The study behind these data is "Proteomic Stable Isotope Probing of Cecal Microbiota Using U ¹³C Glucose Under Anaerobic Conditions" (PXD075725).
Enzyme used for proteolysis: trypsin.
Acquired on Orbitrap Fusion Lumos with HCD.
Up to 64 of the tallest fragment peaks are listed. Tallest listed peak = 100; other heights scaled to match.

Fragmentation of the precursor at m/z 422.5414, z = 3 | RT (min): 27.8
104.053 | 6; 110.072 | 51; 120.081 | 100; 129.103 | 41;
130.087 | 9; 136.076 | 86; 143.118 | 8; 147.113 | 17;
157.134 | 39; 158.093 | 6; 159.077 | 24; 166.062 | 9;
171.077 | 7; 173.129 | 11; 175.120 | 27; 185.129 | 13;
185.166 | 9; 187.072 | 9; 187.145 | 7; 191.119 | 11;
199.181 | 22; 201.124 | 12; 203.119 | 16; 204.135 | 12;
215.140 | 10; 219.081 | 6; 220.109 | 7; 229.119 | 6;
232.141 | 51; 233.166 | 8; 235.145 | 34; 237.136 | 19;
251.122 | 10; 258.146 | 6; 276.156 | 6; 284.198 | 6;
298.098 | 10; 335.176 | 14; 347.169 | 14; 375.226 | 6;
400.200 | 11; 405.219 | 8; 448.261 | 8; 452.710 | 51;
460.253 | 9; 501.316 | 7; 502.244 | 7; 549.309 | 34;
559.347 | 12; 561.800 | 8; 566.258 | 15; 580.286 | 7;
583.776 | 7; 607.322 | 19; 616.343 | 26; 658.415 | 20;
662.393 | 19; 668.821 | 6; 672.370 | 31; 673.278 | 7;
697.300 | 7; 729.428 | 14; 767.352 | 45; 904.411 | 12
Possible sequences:
* VYVHC[+57.0215]FLDGR (confidence 99%)
PTMs: carbamidomethylation on C5 | Formula: C57H84N16O15S | Calculated mass: 1264.6023 Da | Mass error: +0.1 ppm | Share of listed intensity explained: 50% | Cleavages seen: 9 of 9 | Residues the ladder does not order: none
Ions assigned:
104.053 | 6 [?]; 110.072 | 51 [imm(H)]; 120.081 | 100 [imm(F)]; 129.103 | 41 [?];
130.087 | 9 [?]; 136.076 | 86 [imm(Y)]; 143.118 | 8 [?]; 147.113 | 17 [?];
157.134 | 39 [?]; 158.093 | 6 [y1-NH3]; 159.077 | 24 [?]; 166.062 | 9 [?];
171.077 | 7 [?]; 173.129 | 11 [?]; 175.120 | 27 [y1]; 185.129 | 13 [?];
185.166 | 9 [?]; 187.072 | 9 [?]; 187.145 | 7 [?]; 191.119 | 11 [?];
199.181 | 22 [?]; 201.124 | 12 [LD-CO internal]; 203.119 | 16 [?]; 204.135 | 12 [?];
215.140 | 10 [?]; 219.081 | 6 [?]; 220.109 | 7 [?]; 229.119 | 6 [LD internal];
232.141 | 51 [y2]; 233.166 | 8 [?]; 235.145 | 34 [a2]; 237.136 | 19 [VH internal];
251.122 | 10 [?]; 258.146 | 6 [?]; 276.156 | 6 [?]; 284.198 | 6 [?];
298.098 | 10 [HC[+57.0215] internal]; 335.176 | 14 [?]; 347.169 | 14 [y3]; 375.226 | 6 [?];
400.200 | 11 [YVH internal]; 405.219 | 8 [?]; 448.261 | 8 [?]; 452.710 | 51 [y7++];
460.253 | 9 [y4]; 501.316 | 7 [?]; 502.244 | 7 [y8++]; 549.309 | 34 [?];
559.347 | 12 [?]; 561.800 | 8 [?]; 566.258 | 15 [?]; 580.286 | 7 [?];
583.776 | 7 [y9++]; 607.322 | 19 [y5]; 616.343 | 26 [?]; 658.415 | 20 [?];
662.393 | 19 [?]; 668.821 | 6 [?]; 672.370 | 31 [?]; 673.278 | 7 [?];
697.300 | 7 [?]; 729.428 | 14 [?]; 767.352 | 45 [y6]; 904.411 | 12 [y7]